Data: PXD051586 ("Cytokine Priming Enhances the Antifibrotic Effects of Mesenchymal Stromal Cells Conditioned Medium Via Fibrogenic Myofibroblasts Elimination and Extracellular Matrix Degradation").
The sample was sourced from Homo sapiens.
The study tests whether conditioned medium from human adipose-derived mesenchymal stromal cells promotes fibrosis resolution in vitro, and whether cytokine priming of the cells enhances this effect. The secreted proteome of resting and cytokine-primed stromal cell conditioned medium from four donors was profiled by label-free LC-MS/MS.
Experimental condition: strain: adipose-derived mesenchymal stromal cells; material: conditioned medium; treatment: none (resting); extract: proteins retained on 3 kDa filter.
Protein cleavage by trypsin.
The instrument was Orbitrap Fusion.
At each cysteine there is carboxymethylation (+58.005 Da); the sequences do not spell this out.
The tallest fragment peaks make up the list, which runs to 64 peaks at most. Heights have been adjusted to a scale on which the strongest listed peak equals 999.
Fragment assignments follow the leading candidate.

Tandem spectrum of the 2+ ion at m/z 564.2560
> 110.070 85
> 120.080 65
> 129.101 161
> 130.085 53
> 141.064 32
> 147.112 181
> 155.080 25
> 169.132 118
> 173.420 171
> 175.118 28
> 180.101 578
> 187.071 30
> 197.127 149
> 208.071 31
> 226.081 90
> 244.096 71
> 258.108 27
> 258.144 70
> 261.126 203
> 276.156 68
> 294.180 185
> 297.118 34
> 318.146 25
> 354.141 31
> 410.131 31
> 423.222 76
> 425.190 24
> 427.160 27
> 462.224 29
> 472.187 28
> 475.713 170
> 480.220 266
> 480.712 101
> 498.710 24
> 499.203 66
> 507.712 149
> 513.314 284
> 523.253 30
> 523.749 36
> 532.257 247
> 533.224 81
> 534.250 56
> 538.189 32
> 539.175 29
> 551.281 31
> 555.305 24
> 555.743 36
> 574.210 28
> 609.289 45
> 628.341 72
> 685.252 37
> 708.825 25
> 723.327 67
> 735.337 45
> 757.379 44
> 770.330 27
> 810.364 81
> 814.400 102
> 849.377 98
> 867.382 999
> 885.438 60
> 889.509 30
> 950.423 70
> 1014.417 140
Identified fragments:
Imm-F	120.080
y1-H2O	129.101
y1-NH3	130.085
y1	147.112
b2-CH4SO	197.127
b2	261.126
y2	294.180
b3	318.146
y3	423.222
y8-H2O^2	425.190
y9-CH4SO^2	475.713
y9-H2O^2	498.710
y9-NH3^2	499.203
y9^2	507.712
prec-CH4SO^2	532.257
prec-NH3^2	555.743
y5	609.289
y6	723.327
b8-CH4SO	770.330
y7	810.364
y8-H2O	849.377
y8	867.382
y9-CH4SO	950.423
y9	1014.417
Putative peptide: LM(ox)GSNEGEFK
Reliability: 0.99
Theoretical neutral mass: 1126.4965 Da
Precursor mass error: +0.9 ppm
Explained intensity: 53%
Cleavages seen: 8 of 9
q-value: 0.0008
Protein's organism: Homo sapiens
Order not shown by the fragments: E6-G7
Looks chimeric with: ENAGEDPGLAR (2+), giving y1 175.118, y5 513.314, y6 628.341, y7 757.379, y8 814.400, y9 885.438